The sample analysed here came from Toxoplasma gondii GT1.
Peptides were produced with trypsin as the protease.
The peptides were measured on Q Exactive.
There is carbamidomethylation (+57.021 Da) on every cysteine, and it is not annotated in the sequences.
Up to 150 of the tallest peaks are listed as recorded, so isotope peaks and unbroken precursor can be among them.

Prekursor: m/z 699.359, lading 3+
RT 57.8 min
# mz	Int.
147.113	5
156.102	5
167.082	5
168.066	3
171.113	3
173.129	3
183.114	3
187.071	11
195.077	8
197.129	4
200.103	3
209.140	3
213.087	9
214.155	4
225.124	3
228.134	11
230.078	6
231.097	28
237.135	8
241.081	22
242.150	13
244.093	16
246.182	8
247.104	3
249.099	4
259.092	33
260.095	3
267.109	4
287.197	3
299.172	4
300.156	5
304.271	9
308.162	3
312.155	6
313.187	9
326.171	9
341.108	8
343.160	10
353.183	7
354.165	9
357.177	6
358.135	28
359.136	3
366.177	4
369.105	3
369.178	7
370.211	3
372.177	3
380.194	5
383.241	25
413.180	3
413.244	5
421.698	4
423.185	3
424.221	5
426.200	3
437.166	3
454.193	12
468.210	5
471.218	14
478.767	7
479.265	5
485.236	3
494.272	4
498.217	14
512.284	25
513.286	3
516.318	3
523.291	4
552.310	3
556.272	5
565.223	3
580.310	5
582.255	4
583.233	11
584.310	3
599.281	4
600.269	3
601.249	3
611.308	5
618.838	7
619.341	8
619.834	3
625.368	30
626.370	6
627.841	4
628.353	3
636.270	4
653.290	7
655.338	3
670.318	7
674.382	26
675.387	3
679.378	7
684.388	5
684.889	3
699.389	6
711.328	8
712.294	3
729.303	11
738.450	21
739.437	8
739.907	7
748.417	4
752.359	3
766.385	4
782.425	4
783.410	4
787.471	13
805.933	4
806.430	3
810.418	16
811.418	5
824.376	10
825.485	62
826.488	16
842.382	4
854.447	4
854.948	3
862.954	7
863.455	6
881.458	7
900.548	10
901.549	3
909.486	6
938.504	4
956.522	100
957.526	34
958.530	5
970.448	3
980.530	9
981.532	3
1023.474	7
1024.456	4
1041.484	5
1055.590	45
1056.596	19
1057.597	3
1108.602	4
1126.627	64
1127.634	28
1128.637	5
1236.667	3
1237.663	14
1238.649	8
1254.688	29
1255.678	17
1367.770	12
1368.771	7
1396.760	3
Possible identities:
1. EEINDQLQAVMSLLEHVK	99%
Elemental formula: C90H150N24O31S | Explained intensity: 70% | Backbone bonds with an ion: 16 of 17 | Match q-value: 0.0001 | Protein: Transmembrane protein (TGGT1_310790, S7UTU9) | Location: 145-162 | Measured neutral mass: 2095.055 Da | Residues the ladder does not order: none
Annotation:
| m/z | ion |
|---|---|
| 956.522 | y8 |
| 1126.627 | y10 |
| 825.485 | y7 |
| 1055.590 | y9 |
| 957.526 | y8+i |
| 259.092 | b2 |
| 625.368 | y5 |
| 1254.688 | y11 |
| 358.135 | internal-NDQ |
| 1127.634 | y10+i |
| 231.097 | a2 |
| 383.241 | y3 |
| 512.284 | y4 |
| 241.081 | b2-18 |
| 738.450 | y6 |
| 1056.596 | y9+i |
| 826.488 | y7+i |
| 244.093 | internal-DQ |
| 471.218 | internal-INDQ |
| 1237.663 | y11-17 |
| 242.150 | internal-QL |
| 1367.770 | y12 |
| 729.303 | b6 |
| 583.233 | b5-18 |
| 228.134 | internal-IN |
| 343.160 | internal-IND |
| 824.376 | b7-18 |
| 354.165 | b3-18 |
| 313.187 | y5^2 |
| 619.341 | y11-17^2 |
| 237.135 | internal-HV |
| 246.182 | y2 |
| 618.838 | y11-18^2 |
| 478.767 | y8^2 |
| 862.954 | y15^2 |
| 1023.474 | b9-18 |
| 1368.771 | y12+i |
| 739.907 | y13-17^2 |
| 230.078 | internal-ND |
| 357.177 | internal-EIN |
| 626.370 | y5+i |
| 863.455 | y15^2+i |
| 147.113 | y1 |
| 1128.637 | y10+2i |
| 1041.484 | b9 |
| 468.210 | b4-18 |
| 479.265 | internal-LEHV |
| 684.388 | y12^2 |
| 413.244 | y7^2 |
| 380.194 | internal-LEH |
| 958.530 | y8+2i |
| 854.447 | y15-17^2 |
| 938.504 | y8-18 |
| 249.099 | internal-EH-18 |
| 1024.456 | b9-17 |
| 299.172 | internal-QAV |
| 494.272 | y4-18 |
| 627.841 | y11^2 |
| 267.109 | internal-EH |
| 366.177 | internal-EHV |
| 748.417 | y13^2 |
| 805.933 | y14^2 |
| 842.382 | b7 |
| 214.155 | internal-QL-28 |
| 601.249 | b5 |
| 970.448 | b8 |
| 209.140 | internal-HV-28 |
| 370.211 | internal-QLQ |
| 854.948 | y15-17^2+i |
| 513.286 | y4+i |
| 684.889 | y12^2+i |
| 1236.667 | y11-18 |
| 359.136 | internal-NDQ+i |
| 200.103 | internal-QA |
| 806.430 | y14^2+i |
| 260.095 | b2+i |
| 485.236 | internal-DQLQ |
| 372.177 | b3 |
| 171.113 | internal-AV |
| 1057.597 | y9+2i |